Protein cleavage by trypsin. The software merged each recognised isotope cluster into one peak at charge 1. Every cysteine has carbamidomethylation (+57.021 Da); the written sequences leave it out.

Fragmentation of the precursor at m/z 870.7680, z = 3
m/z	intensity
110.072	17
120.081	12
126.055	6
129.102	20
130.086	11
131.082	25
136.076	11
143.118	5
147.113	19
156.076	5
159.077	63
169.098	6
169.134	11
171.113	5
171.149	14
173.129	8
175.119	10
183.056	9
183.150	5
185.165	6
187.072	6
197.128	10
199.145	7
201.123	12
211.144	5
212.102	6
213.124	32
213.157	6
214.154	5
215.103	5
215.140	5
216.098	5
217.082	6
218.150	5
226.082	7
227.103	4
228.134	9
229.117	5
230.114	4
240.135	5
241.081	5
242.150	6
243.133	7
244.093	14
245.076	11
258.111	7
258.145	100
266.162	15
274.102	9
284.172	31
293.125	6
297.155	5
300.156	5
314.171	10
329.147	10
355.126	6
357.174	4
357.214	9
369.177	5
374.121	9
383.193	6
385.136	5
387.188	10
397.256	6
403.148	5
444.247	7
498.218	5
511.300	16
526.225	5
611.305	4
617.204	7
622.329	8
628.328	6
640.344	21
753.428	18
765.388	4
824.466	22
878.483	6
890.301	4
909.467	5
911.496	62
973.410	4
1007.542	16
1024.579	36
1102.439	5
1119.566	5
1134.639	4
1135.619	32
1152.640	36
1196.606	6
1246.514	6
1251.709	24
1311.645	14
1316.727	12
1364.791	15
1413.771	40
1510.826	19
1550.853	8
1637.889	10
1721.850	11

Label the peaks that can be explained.
| m/z | ion |
|---|---|
| 147.113 | y1+ |
| 284.172 | y2+ |
| 397.256 | y3+ |
| 511.300 | y4+ |
| 640.344 | y5+ |
| 753.428 | y6+ |
| 824.466 | y7+ |
| 911.496 | y8+ |
| 1024.579 | y9+ |
| 1152.640 | y10+ |
| 1251.709 | y11+ |
| 1364.791 | y12+ |
| 1550.853 | y14+ |
| 1637.889 | y15+ |
| 159.077 | b2+ |
| 258.145 | b3+ |
| 357.214 | b4+ |
| 973.410 | b9+ |
| 1246.514 | b12+ |
| 129.102 | y1-H2O+ |
| 130.086 | y1-NH3+ |
| 266.162 | y2-H2O+ |
| 622.329 | y5-H2O+ |
| 1135.619 | y10-NH3+ |
| 240.135 | b3-H2O+ |
| 131.082 | a2+ |
| 143.118 | internal-AV-CO |
| 171.113 | internal-AV |
| 171.149 | internal-VV-CO |
| 173.129 | internal-LS-CO |
| 187.072 | internal-GE |
| 199.145 | internal-VV |
| 201.123 | internal-LS |
| 214.154 | internal-QL-CO |
| 215.103 | internal-VD |
| 215.140 | internal-EL-CO |
| 216.098 | internal-EN-CO |
| 217.082 | internal-ES |
| 226.082 | internal-EN-H2O |
| 228.134 | internal-VQ |
| 242.150 | internal-QL |
| 243.133 | internal-EL |
| 244.093 | internal-EN |
| 245.076 | internal-DE |
| 274.102 | internal-ESG |
| 300.156 | internal-GEL |
| 314.171 | internal-VVD |
| 357.174 | internal-IEN |
| 374.121 | internal-DEE |
| 387.188 | internal-SGEL |
| 403.148 | internal-ESGE |
| 110.072 | immonium H |

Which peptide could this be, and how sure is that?
- SAVVDEENESGELVQLSAIENIHK | 0.99

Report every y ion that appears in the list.
y1, y2, y3, y4, y5, y6, y7, y8, y9, y10, y11, y12, y14 and y15.